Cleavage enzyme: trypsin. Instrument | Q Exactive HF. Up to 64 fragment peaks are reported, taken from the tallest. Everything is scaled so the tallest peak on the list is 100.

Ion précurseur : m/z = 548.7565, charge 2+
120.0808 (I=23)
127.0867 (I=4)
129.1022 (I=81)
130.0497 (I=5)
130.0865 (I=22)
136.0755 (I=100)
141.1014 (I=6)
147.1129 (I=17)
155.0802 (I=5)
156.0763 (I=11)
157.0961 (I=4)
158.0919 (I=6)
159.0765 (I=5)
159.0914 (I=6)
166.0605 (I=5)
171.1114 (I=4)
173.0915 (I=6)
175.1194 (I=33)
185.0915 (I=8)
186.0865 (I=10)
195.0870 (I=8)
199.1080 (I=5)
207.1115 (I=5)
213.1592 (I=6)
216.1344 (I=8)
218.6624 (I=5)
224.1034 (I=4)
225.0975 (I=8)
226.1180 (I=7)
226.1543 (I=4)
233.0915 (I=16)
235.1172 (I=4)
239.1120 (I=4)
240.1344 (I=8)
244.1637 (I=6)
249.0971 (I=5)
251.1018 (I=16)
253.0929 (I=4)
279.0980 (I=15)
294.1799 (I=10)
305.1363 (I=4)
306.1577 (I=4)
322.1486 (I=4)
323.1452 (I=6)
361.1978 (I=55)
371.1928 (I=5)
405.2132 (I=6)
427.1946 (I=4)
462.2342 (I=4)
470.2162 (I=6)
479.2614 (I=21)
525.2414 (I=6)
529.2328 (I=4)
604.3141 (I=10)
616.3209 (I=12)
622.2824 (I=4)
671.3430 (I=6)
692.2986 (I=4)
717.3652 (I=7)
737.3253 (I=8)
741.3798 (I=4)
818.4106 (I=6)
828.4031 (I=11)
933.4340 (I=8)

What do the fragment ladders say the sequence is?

The neutral mass calculated from the precursor m/z 548.7565 and charge 2+ is 1095.498 Da.

For the y series, read from the C-terminus and start from water plus a proton (19.018):
y1 147.1129: +128.0951 = K
y2 294.1799: +147.0670 = F
y4 479.2614: +185.0815 = tentatively A + N, or G + Q, order unknown
y5 616.3209: +137.0595 = H
y6 717.3652: +101.0443 = T
y7 818.4106: +101.0454 = T
y8 933.4340: +115.0234 = D
Gap between the last y ion and the whole peptide (MH+): 163.07 = Y

That gives YDTTH[185.0815 Da]FK; these steps do not settle the rest.

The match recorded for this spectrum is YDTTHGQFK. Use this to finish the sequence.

185.0815: GQ, 185.080 by calculation
Calculated mass 1095.499 Da; observed 1095.498 Da.

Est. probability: 99%
Fragment matches:
- 120.0808: imm. F
- 129.1022: y1-H2O
- 130.0865: y1-NH3
- 136.0755: imm. Y
- 147.1129: y1
- 240.1344: y4 2+
- 251.1018: a2
- 279.0980: b2
- 294.1799: y2
- 323.1452: int(HGQ)
- 405.2132: y3-NH3
- 462.2342: y4-NH3
- 470.2162: int(HGQF)
- 479.2614: y4
- 616.3209: y5
- 717.3652: y6
- 818.4106: y7
- 933.4340: y8